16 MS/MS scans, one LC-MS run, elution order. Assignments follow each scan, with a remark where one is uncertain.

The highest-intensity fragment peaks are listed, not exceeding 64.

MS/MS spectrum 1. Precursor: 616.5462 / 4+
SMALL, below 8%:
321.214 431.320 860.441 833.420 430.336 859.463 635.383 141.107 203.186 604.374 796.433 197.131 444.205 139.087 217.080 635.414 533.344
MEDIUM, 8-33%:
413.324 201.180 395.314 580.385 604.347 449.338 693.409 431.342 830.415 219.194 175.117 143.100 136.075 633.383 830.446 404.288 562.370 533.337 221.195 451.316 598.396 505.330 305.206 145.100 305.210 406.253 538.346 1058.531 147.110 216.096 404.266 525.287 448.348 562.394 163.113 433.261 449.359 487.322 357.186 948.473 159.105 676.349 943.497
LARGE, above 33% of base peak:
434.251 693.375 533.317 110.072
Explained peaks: H immonium at 110.07, y1 at 175.12, tag ion at 305.21, a1 at 406.25, b1 at 434.25, internal SQID at 444.21, a2 at 505.33, y4 at 525.29, b2 at 533.32, b3 at 604.35, y6-NH3 at 676.35, y6 at 693.38, y7 at 830.45, b6 at 833.42, y8 at 943.50, y9 at 1058.53
Putative peptide: (itraq8)-EVAGGDDESQIDIHPAVNHR (90%)

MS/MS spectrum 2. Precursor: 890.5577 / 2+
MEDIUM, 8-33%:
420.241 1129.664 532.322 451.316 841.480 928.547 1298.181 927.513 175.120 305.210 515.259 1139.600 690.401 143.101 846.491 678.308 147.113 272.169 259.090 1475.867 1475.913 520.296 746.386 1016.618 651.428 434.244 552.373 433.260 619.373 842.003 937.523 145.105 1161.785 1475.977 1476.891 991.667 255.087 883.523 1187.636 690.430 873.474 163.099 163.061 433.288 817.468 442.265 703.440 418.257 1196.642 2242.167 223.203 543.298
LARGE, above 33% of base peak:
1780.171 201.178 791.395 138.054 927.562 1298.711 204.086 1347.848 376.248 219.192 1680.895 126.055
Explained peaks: tag ion at 305.21, y1 at 451.32, b2 at 520.30, y2 at 552.37, b3 at 619.37, y3 at 651.43, b4 at 690.40, b6 at 846.49, b8 at 1016.62, y11 at 1347.85
Putative peptide: (itraq8)-QSVAVGAVIVTK(itraq8) (90%)

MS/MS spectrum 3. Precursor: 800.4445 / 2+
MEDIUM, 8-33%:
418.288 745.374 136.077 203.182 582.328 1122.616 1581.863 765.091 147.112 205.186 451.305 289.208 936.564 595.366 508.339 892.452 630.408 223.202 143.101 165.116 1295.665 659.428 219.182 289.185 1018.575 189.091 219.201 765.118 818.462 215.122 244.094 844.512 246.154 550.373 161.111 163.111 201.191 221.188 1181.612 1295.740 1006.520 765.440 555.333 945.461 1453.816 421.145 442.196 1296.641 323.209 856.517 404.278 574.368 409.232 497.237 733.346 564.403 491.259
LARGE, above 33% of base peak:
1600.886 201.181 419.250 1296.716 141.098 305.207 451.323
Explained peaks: Y immonium at 136.08, b1 at 419.25, y1 at 451.32, y2 at 508.34, b2 at 582.33, y3 at 595.37, b3 at 745.37, b4 at 892.45, y6 at 1018.58
Putative peptide: (itraq8)-NYYFISGK(itraq8) (99%)

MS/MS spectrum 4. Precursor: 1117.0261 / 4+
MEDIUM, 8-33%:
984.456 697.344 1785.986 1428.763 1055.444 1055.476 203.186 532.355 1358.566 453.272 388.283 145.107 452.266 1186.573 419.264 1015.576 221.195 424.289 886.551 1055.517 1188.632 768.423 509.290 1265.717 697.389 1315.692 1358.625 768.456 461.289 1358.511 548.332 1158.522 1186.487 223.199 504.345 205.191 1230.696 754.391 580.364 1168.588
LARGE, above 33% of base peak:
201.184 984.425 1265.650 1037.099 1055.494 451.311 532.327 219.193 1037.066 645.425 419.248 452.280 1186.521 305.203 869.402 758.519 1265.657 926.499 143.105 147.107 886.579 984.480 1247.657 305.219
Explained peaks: a1 at 424.29, y1 at 451.31, b1 at 452.28, y2 at 580.36, b5 at 754.39, b6 at 869.40, y6 at 926.50, b7 at 984.43, b8 at 1055.48, a9 at 1158.52, y9 at 1168.59, b9 at 1186.52, y10-H2O at 1247.66, y10 at 1265.66, b11 at 1358.57
Putative peptide: (itraq8)-FGGMGDDAMGDFDDDDDDEQEVSK(itraq8)PGGQGTSTEK(itraq8) (90%)

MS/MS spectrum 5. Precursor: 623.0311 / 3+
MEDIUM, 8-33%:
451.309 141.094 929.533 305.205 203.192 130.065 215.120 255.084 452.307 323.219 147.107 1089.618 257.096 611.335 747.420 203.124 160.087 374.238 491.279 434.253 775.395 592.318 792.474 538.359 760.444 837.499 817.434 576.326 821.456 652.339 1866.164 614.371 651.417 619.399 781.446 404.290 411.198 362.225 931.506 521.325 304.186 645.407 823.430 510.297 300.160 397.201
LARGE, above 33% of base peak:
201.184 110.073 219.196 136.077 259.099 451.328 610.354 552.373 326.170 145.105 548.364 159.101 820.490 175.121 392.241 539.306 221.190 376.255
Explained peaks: b1 at 392.24, b2 at 539.31, y2 at 552.37, b3 at 610.35, b5 at 820.49, y5 at 837.50
Putative peptide: (itraq8)-SFAPLPLDAVTK(itraq8) (90%)

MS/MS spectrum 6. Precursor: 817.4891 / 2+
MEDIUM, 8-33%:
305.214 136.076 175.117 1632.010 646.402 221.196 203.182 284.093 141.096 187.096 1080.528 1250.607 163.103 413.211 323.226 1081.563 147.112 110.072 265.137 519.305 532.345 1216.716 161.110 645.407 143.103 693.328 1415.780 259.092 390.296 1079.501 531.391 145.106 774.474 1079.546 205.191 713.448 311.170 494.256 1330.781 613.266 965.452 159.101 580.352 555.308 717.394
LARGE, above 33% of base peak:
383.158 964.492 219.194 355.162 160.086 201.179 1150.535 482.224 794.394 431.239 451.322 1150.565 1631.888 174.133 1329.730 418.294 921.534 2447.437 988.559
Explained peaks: Y immonium at 136.08, tag ion at 305.21, a1 at 390.30, b1 at 418.29, y1 at 451.32, b2 at 531.39, b3 at 646.40, y3 at 713.45, b5 at 774.47, b6 at 921.53, y6 at 988.56
Putative peptide: (itraq8)-LIDAGFVYK(itraq8) (90%)

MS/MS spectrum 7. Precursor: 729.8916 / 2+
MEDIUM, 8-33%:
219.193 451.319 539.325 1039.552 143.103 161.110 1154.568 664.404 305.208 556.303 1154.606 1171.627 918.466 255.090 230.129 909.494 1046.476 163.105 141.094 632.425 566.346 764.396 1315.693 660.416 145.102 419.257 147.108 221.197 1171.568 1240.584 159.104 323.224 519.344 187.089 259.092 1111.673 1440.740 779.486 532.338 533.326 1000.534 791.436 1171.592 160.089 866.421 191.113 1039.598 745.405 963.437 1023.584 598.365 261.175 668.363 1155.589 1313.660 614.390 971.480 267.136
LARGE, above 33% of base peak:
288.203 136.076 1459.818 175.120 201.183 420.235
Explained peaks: y1 at 175.12, y4-NH3²⁺ at 267.14, y2 at 288.20, b1 at 420.24, b3 at 668.36, y6 at 791.44, b5 at 909.49, y8 at 1039.55, b7-NH3 at 1154.57, b7 at 1171.59
Putative peptide: (itraq8)-DFTIQFDLR (98%)

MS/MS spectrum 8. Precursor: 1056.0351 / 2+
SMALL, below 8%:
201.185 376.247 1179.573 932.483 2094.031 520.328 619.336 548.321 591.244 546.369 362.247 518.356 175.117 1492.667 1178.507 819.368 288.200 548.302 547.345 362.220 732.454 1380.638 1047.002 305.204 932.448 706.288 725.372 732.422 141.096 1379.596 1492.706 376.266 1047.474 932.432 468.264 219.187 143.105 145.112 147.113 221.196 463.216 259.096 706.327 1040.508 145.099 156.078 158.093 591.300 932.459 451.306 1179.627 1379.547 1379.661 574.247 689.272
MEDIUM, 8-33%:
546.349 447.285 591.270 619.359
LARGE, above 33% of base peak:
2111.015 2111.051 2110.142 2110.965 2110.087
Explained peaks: y1-NH3 at 158.09, y1 at 175.12, y3 at 463.22, a2 at 520.33, b2 at 548.32, y4-NH3 at 574.25, y4 at 591.27, b3 at 619.36, y5-NH3 at 689.27, y5 at 706.29, b4 at 732.42, y6 at 819.37, y7 at 932.46, parent-H2O²⁺ at 1047.00, y8 at 1047.47, y9 at 1178.51, b8 at 1179.57, y11 at 1379.60, y12 at 1492.71, parent at 2111.02
Putative peptide: (itraq8)-GWALSNMDLIDQC(cam)QR (90%)

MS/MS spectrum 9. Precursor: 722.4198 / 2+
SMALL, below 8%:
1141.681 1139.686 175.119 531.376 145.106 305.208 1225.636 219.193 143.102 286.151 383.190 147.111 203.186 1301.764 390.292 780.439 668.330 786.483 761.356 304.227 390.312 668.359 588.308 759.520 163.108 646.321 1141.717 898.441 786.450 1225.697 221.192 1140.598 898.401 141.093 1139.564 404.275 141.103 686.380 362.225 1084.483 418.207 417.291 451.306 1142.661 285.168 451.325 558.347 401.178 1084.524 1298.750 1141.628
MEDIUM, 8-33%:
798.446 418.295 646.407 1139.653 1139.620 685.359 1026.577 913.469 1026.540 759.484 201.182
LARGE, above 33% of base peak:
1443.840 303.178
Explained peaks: y1 at 175.12, y2-H2O at 285.17, y2-NH3 at 286.15, y2 at 303.18, internal DLPG at 383.19, y3-NH3 at 401.18, y3 at 418.21, b1 at 418.30, b2 at 531.38, y5 at 588.31, b3 at 646.41, y6-NH3 at 668.33, y6 at 685.36, b4 at 759.48, y7-H2O at 780.44, y7 at 798.45, y8 at 913.47, y9 at 1026.54, b8 at 1141.68, parent at 1443.84
Putative peptide: (itraq8)-LLDLPGLDQR (65%) or (itraq8)-LIDLPGLDQR (35%)
The sequence fits with Ile and with Leu.

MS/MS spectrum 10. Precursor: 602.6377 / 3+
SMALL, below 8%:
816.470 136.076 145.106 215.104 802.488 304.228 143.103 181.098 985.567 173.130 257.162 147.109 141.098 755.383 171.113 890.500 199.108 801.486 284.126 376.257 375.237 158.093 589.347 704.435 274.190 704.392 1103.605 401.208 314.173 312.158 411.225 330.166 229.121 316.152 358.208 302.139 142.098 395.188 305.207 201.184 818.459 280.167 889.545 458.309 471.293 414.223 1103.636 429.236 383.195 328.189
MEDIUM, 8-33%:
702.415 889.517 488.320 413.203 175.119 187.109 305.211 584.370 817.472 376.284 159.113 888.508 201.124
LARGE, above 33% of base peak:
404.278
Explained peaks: Y immonium at 136.08, y1-NH3 at 158.09, y1 at 175.12, tag ion at 305.21, b1 at 376.26, y4 at 458.31, y5 at 589.35, b4 at 755.38, y7 at 817.47, y8 at 888.51
Putative peptide: (itraq8)-AYTDYALDMGLIR (90%)
Further peaks fit a co-eluting peptide: (itraq8)-VPTVDVSVVDLTVR/3 at m/z 601.67, with y2 at 274.19, y3 at 375.24, y4 at 488.32, y6 at 702.42, y7 at 801.49

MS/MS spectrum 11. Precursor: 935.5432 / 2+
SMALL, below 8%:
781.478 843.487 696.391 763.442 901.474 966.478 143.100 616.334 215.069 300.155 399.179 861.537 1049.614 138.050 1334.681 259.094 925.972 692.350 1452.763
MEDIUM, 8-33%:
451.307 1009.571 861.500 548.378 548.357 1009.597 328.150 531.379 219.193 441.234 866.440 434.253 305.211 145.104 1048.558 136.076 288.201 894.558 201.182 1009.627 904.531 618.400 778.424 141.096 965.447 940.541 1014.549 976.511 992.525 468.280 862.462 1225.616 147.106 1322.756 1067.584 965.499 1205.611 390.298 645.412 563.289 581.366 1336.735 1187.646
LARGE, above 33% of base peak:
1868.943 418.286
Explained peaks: Y immonium at 136.08, tag ion at 305.21, a1 at 390.30, b2 at 531.38, y2 at 548.38, b4 at 781.48, y5-H2O at 843.49, y5 at 861.50, b5 at 894.56, y6 at 976.51, b6 at 1009.60, y10 at 1452.76
Putative peptide: (itraq8)-ILSYLDPSEPK(itraq8) (99%)

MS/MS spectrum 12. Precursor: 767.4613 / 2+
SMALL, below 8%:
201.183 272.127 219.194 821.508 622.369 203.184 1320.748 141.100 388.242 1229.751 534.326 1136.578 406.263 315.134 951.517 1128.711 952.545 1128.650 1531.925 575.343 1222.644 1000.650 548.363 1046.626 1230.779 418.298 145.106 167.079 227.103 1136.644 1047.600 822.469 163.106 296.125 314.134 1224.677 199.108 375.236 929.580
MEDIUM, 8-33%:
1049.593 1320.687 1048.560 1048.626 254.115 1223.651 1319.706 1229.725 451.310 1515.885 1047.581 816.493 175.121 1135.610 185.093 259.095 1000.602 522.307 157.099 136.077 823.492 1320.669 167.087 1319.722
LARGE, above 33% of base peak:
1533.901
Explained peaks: y1 at 175.12, b1 at 406.26, b2 at 534.33, y5 at 575.34, y8 at 816.49, y9 at 929.58, y10 at 1000.60, b8 at 1046.63, b10-NH3 at 1229.73
Putative peptide: (itraq8)-TQALGAISSLIR (90%)

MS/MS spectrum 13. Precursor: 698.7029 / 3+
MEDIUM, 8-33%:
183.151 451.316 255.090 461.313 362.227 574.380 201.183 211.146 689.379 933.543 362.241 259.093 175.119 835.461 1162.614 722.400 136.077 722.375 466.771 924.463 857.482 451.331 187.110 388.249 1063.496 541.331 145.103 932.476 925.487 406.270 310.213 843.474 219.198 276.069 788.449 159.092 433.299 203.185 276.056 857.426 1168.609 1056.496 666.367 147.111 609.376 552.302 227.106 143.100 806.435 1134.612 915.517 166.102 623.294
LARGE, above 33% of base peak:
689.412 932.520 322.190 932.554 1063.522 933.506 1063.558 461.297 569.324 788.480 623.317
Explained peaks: y1 at 175.12, internal VPL at 310.21, y2 at 322.19, b1 at 362.24, a2 at 433.30, b2 at 461.30, y8²⁺ at 466.77, b3 at 574.38, y5 at 623.32, b4 at 689.41, y6 at 722.38, b5 at 788.48, y7 at 835.46, y8 at 932.52, b7 at 1063.52, a8 at 1134.61, b8 at 1162.61
Putative peptide: (itraq8)-GVLDVC(cam)DVPLVSVDFR (99%)

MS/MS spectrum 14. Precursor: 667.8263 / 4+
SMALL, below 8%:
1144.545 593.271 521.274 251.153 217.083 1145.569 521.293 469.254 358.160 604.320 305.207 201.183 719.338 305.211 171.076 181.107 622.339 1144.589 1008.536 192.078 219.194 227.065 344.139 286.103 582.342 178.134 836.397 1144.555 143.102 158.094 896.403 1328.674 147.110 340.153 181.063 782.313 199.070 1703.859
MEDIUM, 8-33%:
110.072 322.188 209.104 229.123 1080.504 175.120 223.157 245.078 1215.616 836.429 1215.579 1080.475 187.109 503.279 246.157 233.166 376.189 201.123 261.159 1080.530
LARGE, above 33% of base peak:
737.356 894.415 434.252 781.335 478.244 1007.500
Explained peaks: H immonium at 110.07, y1-NH3 at 158.09, y1 at 175.12, internal AH-CO at 181.11, internal TD-H2O at 199.07, internal AH at 209.10, internal TD at 217.08, internal ED-H2O at 227.07, internal LF-CO at 233.17, internal ED at 245.08, y2 at 246.16, internal LF at 261.16, tag ion at 305.21, internal IAH at 322.19, internal EDL at 358.16, internal DLF at 376.19, b1 at 434.25, internal FIAH at 469.25, y4 at 478.24, b2-H2O at 503.28, b2 at 521.29, y5 at 593.27, b3-H2O at 604.32, b3 at 622.34, b4-H2O at 719.34, b4 at 737.36, y7 at 781.34, b5 at 836.43, y8 at 894.42, y9 at 1007.50, b7 at 1080.50, y10 at 1144.56, y11 at 1215.62, y12 at 1328.67, y15 at 1703.86
Putative peptide: (itraq8)-ESTDVEDLFIAHIIGMDTMAR (99%)

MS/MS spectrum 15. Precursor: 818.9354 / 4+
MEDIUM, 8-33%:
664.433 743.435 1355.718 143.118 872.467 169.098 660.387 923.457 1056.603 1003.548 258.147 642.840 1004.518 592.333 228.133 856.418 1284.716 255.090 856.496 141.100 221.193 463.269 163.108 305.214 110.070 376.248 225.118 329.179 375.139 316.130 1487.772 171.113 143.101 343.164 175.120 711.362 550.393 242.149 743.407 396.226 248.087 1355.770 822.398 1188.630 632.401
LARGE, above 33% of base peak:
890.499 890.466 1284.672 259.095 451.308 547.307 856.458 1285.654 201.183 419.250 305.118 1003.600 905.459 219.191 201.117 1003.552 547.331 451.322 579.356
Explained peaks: H immonium at 110.07, y1 at 175.12, internal GLA at 242.15, internal ISG at 258.15, tag ion at 305.21, internal PMS at 316.13, internal VQD at 343.16, b1 at 419.25, b2 at 547.31, a3 at 632.40, y12²⁺ at 642.84, b3 at 660.39, b4-H2O at 743.44, y16-H2O²⁺ at 856.42, y8 at 856.46, b5-H2O at 872.47, b5 at 890.50, y12 at 1284.67, y13 at 1355.72, b10-H2O at 1355.77
Putative peptide: (itraq8)-NQLTELISGLAVQDMAPMSLGLSHSLSR (90%)

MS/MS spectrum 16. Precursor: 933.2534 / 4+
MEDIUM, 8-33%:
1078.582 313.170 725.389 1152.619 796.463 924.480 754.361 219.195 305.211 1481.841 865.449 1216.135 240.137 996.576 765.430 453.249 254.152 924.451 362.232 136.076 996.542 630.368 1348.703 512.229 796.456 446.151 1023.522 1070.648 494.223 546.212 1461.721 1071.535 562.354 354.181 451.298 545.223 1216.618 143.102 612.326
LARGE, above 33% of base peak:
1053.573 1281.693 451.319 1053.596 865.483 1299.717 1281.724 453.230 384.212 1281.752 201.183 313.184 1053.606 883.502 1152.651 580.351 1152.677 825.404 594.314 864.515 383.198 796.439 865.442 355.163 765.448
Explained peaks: Y immonium at 136.08, internal PGV at 254.15, tag ion at 305.21, b1 at 362.23, internal SNED at 446.15, y1 at 451.32, y2-H2O at 562.35, y2 at 580.35, b3-H2O at 594.31, b3 at 612.33, y4 at 765.45, b5 at 796.46, y5 at 864.52, b6-H2O at 865.48, b7 at 996.58, b8 at 1053.60, b9 at 1152.65, y20²⁺ at 1216.14, b10-H2O at 1281.72, b10 at 1299.72
Putative peptide: (itraq8)-GYSIASLGVFPGVEELEAVVSNEDVVNAEK(itraq8) (90%)

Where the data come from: The sample material stems from Arachis hypogaea. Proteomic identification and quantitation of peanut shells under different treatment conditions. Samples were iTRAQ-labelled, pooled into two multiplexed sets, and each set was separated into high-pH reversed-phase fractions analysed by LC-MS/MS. Conditions of this sample: run type: fraction series; material: shell; extract: high-pH reversed-phase peptide fraction; itraq channels: mixed treatment conditions. The digest was prepared with trypsin. The spectra were recorded on TripleTOF 5600.